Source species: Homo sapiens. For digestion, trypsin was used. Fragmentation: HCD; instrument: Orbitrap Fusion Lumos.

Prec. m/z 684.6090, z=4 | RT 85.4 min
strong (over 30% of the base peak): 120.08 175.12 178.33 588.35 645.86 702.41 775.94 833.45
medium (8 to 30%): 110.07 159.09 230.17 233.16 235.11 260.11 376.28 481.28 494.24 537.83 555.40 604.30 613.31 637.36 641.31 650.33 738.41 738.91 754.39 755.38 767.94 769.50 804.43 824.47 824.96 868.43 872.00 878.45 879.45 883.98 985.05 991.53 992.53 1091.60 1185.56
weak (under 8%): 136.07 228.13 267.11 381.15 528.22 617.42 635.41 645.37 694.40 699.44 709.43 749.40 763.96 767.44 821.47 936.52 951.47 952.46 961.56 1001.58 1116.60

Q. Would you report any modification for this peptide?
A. Yes - a TMT 6/10/11-plex tag on K16.

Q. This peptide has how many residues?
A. 21 residues.

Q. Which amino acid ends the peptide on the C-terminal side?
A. Arginine [R].

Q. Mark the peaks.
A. 645.86: y9++, 588.35: y8++, 833.45: y12++, 702.41: y10++, 120.08: immonium F, 775.94: y11++, 175.12: y1, 230.17: whole tag, 641.31: b5, 868.43: b7, 481.28: y6++, 883.98: y13++, 754.39: b6, 537.83: y7++, 604.30: y5, 110.07: immonium H, 991.53: y15++, 1185.56: b10, 637.36: y9-NH3++, 494.24: b4, 613.31: a5, 951.47: b8-H2O, 381.15: int NEH, 228.13: b2, 961.56: y6, 267.11: int EH, 528.22: int NEHF

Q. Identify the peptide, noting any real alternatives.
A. LNEHFLNTTDFLDTIK[+229.1629]SNLDR (99%)

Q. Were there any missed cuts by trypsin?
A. 1 skipped, after K16.

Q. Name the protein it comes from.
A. Isocitrate dehydrogenase [NADP], mitochondrial (IDH2, P48735), residues 427 to 447.

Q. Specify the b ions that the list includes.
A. b2, b4, b5, b6, b7 and b10.

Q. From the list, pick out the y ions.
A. y1, y5, y6, y7, y8, y9, y10, y11, y12, y13 and y15.